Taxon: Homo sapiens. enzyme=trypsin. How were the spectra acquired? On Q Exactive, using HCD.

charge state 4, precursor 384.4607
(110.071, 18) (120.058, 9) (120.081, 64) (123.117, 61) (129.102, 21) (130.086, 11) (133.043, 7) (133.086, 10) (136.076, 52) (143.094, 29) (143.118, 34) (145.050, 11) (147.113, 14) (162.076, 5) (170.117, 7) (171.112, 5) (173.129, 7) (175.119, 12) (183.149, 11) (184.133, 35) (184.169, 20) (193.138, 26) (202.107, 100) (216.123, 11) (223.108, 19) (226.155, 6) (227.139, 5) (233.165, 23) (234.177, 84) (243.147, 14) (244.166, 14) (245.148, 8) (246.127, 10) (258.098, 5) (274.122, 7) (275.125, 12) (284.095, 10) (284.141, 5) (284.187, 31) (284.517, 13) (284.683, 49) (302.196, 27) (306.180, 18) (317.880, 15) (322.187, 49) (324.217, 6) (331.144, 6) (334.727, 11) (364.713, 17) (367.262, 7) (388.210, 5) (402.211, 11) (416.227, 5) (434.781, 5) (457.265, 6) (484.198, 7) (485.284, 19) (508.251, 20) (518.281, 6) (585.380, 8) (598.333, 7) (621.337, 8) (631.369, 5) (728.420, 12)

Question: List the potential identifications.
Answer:
1. GLIC(cam)ISYPLHHPK (confident, 99%)

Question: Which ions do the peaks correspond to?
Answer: 110.071: imm. H, 129.102: y1-H2O+, 130.086: y1-NH3+, 133.043: imm. C(cam), 136.076: imm. Y, 143.118: a2+, 147.113: y1+, 171.112: b2+, 226.155: y2-H2O+, 227.139: y2-NH3+, 244.166: y2+, 364.713: y6++, 518.281: y4+, 631.369: y5+, 728.420: y6+

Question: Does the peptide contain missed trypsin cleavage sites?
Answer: No, none.

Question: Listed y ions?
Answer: y1, y2, y4, y5 and y6.

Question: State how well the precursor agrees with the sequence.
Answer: Theory gives m/z 384.4604; the error is then +0.7 ppm.